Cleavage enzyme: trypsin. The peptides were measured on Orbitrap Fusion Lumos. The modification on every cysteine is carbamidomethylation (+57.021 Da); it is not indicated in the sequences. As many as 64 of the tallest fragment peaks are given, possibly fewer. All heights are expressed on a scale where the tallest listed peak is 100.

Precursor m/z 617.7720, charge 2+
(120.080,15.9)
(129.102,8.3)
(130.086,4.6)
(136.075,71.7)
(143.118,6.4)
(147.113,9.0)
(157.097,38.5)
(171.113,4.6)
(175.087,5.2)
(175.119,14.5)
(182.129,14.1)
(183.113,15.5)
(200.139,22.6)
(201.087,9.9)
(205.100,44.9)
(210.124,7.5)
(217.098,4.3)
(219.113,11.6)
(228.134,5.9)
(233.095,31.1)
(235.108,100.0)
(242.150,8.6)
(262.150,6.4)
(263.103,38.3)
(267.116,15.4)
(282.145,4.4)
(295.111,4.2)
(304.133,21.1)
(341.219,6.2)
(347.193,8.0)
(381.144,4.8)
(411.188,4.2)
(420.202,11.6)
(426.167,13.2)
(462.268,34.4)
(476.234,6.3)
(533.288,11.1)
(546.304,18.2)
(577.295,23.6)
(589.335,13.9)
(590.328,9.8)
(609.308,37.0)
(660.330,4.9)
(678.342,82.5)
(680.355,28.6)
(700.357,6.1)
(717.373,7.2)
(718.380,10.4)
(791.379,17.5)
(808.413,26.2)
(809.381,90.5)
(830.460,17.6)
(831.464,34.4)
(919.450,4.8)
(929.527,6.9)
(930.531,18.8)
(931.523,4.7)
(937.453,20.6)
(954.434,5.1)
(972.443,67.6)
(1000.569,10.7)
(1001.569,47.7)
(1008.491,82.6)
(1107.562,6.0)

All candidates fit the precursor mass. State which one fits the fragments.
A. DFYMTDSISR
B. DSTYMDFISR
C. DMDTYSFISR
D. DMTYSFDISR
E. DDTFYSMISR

Answer: A
Tally of matched b and y ions: 9 for A, 2 for B, 2 for C, 2 for D and 2 for E.

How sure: secure, 99%
Explained peaks: 175.12 is y1; 262.15 is y2; 462.27 is y4; 577.30 is y5; 678.34 is y6; 809.38 is y7; 972.44 is y8; 263.10 is b2; 426.17 is b3; 660.33 is y6-H2O; 791.38 is y7-H2O; 954.43 is y8-H2O; 235.11 is a2; 267.12 is internal YM-CO; 295.11 is internal YM; 120.08 is immonium F; 136.08 is immonium Y
Further peaks fit a co-eluting peptide: TMAVLQIEAEK (2+, m/z 616.83): 147.11 is y1; 233.10 is b2; 304.13 is b3; 347.19 is y3; 476.23 is y4; 717.37 is y6; 830.46 is y7; 929.53 is y8; 1000.57 is y9